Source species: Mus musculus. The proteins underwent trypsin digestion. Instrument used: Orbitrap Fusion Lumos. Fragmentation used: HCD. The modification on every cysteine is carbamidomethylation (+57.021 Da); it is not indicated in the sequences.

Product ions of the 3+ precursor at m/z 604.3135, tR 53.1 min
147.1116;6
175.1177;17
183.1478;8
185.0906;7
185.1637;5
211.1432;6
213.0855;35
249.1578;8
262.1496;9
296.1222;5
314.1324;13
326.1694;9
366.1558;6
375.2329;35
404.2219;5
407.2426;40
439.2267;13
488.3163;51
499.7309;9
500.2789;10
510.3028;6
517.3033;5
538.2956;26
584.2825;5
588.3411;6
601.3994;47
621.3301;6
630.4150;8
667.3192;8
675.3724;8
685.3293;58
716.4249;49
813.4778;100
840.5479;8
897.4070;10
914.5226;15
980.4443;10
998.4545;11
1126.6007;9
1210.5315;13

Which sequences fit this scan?
TSIHVM(ox)PDTPDILLSR, probability 99%

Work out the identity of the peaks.
* 175.12 = y1
* 185.09 = internal-PD-CO
* 213.09 = internal-PD
* 262.15 = y2
* 296.12 = internal-PDT-H2O
* 314.13 = internal-PDT
* 326.17 = internal-PDI
* 375.23 = y3
* 407.24 = y7(2+)
* 439.23 = b4
* 488.32 = y4
* 499.73 = b9(2+)
* 510.30 = a5
* 538.30 = b5
* 601.40 = y5
* 621.33 = b6-CH4SO
* 667.32 = b6-H2O
* 685.33 = b6
* 716.42 = y6
* 813.48 = y7
* 897.41 = b8
* 914.52 = y8
* 980.44 = b9-H2O
* 998.45 = b9
* 1126.60 = y10
* 1210.53 = b11

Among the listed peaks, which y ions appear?
y1, y2, y3, y4, y5, y6, y7, y8 and y10.

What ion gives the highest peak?
m/z 813.4778 represents y7, namely the last 7 residues (PDILLSR), charge 1+.

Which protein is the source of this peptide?
Nebulin (Neb, A0A571BF58), residues 1753 to 1768.

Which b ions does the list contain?
b4, b5, b6, b8, b9 and b11.